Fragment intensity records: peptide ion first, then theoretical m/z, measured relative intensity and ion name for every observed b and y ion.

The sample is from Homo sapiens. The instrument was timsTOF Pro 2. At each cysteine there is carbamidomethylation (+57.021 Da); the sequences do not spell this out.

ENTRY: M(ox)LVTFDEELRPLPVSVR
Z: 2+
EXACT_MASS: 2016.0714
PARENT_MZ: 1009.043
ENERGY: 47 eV
{557.341, 100} y5+,{723.338, 41} b6+,{767.477, 65} y7+
{1250.609, 39} b10+,{1294.748, 61} y11+
$$$$

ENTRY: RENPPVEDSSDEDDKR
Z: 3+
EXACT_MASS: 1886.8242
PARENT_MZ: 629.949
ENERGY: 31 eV
{303.214, 62} y2+,{400.194, 89} b3+,{418.241, 100} y3+
{693.368, 80} b6+,{777.337, 45} y6+,{822.410, 94} b7+
{864.369, 37} y7+,{951.401, 72} y8+,{1066.428, 64} y9+
$$$$

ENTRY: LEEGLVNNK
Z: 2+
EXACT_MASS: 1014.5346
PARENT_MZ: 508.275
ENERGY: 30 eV
{375.199, 100} y3+,{429.198, 51} b4+,{474.267, 60} y4+
{542.282, 67} b5+,{587.351, 35} y5+,{644.373, 95} y6+
{755.393, 40} b7+,{773.415, 89} y7+,{902.458, 33} y8+
$$$$

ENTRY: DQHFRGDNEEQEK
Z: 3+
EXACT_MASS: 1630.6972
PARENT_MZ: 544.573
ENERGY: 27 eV
{276.155, 60} y2+,{381.152, 43} b3+,{428.688, 67} b7++
{485.710, 94} b8++,{533.257, 42} y4+,{550.231, 75} b9++
{552.749, 56} y9++,{614.753, 100} b10++,{626.284, 72} y10++
{662.299, 60} y5+,{678.782, 53} b11++,{694.813, 83} y11++
{776.342, 69} y6+,{948.391, 42} y8+,{1228.498, 45} b10+
$$$$